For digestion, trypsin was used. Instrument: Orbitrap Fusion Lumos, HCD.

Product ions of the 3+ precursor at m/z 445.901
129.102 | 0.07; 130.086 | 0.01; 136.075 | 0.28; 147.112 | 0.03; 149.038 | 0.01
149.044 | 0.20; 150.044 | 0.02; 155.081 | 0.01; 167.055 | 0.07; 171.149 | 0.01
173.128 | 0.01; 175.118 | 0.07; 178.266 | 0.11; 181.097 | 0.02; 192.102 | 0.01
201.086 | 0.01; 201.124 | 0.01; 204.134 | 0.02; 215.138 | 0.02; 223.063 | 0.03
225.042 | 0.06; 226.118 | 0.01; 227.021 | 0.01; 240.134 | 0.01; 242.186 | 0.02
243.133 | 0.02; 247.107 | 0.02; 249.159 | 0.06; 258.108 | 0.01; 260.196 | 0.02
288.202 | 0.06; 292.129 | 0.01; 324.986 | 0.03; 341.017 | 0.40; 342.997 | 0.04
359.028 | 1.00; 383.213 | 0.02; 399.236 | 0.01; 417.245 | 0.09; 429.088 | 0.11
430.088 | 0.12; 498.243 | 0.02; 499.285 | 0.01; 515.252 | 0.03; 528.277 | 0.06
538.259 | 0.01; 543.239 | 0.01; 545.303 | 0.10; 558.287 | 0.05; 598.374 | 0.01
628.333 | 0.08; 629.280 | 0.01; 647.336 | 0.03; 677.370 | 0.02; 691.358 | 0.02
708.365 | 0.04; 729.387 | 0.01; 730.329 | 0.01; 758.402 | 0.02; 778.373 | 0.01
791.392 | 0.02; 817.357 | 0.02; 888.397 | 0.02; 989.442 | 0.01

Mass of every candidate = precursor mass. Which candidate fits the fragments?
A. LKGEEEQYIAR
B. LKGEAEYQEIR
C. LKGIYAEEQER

B = LKGEAEYQEIR. b and y ions matched in the spectrum: 2 for A, 9 for B and 2 for C.

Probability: 0.99
Peak annotations:
136.075: imm(Y)
545.303: y4
417.245: y3
628.333: b6
175.118: y1
288.202: y2
528.277: y4-NH3
708.365: y5
791.392: b7
242.186: b2
258.108: int(GEA)
399.236: y3-H2O
499.285: b5
Likely also present: YLATASTMDHAR [z=3] - y3 383.213, y4 498.243, y5 629.280, y6 730.329, y7 817.357, y8 888.397, y9 989.442